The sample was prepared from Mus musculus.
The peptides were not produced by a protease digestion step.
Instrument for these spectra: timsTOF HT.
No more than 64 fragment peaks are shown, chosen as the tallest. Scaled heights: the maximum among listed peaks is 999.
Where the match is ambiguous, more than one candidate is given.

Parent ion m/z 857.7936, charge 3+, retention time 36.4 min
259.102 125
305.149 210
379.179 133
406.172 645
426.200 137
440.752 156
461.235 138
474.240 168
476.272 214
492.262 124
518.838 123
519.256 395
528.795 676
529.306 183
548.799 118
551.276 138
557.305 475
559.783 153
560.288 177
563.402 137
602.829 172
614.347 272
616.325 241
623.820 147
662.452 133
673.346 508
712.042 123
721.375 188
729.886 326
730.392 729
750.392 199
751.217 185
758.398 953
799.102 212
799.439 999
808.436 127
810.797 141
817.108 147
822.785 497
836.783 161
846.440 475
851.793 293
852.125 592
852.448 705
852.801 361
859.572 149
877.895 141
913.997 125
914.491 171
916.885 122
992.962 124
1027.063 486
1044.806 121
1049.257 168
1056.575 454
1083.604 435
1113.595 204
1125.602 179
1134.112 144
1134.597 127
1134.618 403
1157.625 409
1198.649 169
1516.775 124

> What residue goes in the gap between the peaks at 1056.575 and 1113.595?
A residue mass of 57.021, that of glycine (G), matches the observed gap of 57.020.

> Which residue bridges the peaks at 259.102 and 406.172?
The observed gap, 147.070, agrees with the residue mass of phenylalanine (F), 147.068.

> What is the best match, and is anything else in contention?
SGNFIDQTRVLNLGPITRQGVQAS, probability 99%

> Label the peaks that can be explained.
[(259.102, "b3"), (305.149, "y3"), (406.172, "b4"), (461.235, "y5"), (519.256, "b5"), (528.795, "y10(2+)"), (551.276, "b10-NH3(2+)"), (557.305, "y11(2+)"), (559.783, "b10(2+)"), (560.288, "b10(2+) 13C"), (616.325, "b11(2+)"), (673.346, "b12(2+)"), (721.375, "b13-NH3(2+)"), (729.886, "b13(2+)"), (758.398, "b14(2+)"), (846.440, "y8"), (851.793, "precursor-H2O(3+)"), (852.125, "precursor-NH3(3+)"), (913.997, "b17(2+)"), (914.491, "b17(2+) 13C"), (1027.063, "y19(2+)"), (1056.575, "y10"), (1083.604, "y20(2+)"), (1113.595, "y11"), (1125.602, "b21-NH3(2+)"), (1134.112, "b21(2+)")]

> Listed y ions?
y3, y5, y8, y10, y11, y19 and y20.

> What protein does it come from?
Uromodulin (Umod, Q91X17), residues 590 to 613.

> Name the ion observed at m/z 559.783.
mz=559.783; ion=b10(2+); description=the first 10 residues (SGNFIDQTRV), charge 2+